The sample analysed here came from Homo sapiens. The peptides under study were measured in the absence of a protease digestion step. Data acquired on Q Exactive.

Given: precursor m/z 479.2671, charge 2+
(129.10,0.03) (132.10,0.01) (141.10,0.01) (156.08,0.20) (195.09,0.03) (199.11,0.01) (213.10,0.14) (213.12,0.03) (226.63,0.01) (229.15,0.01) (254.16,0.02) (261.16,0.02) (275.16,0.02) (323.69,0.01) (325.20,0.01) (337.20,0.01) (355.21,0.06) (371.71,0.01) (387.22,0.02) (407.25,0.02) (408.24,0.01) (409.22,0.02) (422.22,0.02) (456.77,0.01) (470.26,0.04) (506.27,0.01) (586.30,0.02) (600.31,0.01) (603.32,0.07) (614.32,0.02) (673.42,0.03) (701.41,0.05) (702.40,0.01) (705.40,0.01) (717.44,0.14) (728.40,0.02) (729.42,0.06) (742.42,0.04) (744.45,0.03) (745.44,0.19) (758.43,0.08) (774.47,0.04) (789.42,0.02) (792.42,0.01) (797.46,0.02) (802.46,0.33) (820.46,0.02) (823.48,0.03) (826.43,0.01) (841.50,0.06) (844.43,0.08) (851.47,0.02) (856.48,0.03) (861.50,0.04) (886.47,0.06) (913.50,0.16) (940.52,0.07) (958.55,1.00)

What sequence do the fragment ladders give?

Precursor m/z = 479.2671, charge = 2+, neutral mass = 956.520 Da.

y series, C-terminal residue first, counted from water plus a proton (19.018):
y1 156.08: +137.06 = H
y2 213.10: +57.02 = G
y4 409.22: +196.12 = a gap that could be P + V
y5 506.27: +97.05 = P
y6 603.32: +97.05 = P
y8 856.48: +253.16 = a gap that could be P + R
The whole peptide (MH+) lies 101.05 above the last y ion, matching T

b-ion series, N-terminus onward, starting at 1.007 (a proton):
b2 199.11: +198.10 = a gap that could be P + T
b3 355.21: +156.10 = R
b ion 745.44: +390.23 = an unread stretch
b ion 802.46: +57.02 = G
Delta mass, final b ion to full peptide (MH+ minus water): 137.06 = H

Across the two ladders, b 199.11 to the complement of y 856.48: 97.06 = P

These singly charged ions give only part of the sequence: TPRPP<196.12>GH.

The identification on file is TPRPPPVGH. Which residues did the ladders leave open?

196.12: PV, 196.121 by calculation
The whole peptide comes to 956.519 Da, against 956.520 measured.

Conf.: 99%
What each peak is:
m/z 156.08: y1
m/z 195.09: y2-H2O
m/z 199.11: b2
m/z 213.10: y2
m/z 226.63: b4++
m/z 275.16: b5++
m/z 323.69: b6++
m/z 337.20: b3-H2O
m/z 355.21: b3
m/z 409.22: y4
m/z 470.26: precursor-H2O++
m/z 506.27: y5
m/z 603.32: y6
m/z 717.44: a7
m/z 728.40: b7-NH3
m/z 745.44: b7
m/z 802.46: b8
m/z 856.48: y8